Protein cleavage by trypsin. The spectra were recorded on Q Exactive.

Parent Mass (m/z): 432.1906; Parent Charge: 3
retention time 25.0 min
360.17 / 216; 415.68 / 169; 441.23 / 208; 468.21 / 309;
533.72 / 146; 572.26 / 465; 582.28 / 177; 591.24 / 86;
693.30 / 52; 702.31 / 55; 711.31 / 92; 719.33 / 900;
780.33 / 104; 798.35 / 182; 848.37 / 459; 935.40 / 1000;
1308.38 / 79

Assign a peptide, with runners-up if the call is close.
LDMSEFMERH (99%)

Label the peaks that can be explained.
y5^2 (360.17) | y6-H2O^2 (415.68) | y7^2 (468.21) | y8^2 (533.72) | y4 (572.26) | y9^2 (591.24) | y5-NH3 (702.31) | y5 (719.33) | y6 (848.37) | y7 (935.40)

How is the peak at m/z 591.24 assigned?
m/z 591.24: y9^2, the last 9 residues (DMSEFMERH), charge 2+.

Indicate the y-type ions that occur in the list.
y4, y5, y6, y7, y8 and y9.

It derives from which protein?
Chaperone protein ClpC1, chloroplastic (CLPC1, Q9FI56), residues 672 to 681 (not unique: other genes encoding it, 4).

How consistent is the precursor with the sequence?
The theoretical m/z is 432.1900, which gives an error of +1.4 ppm.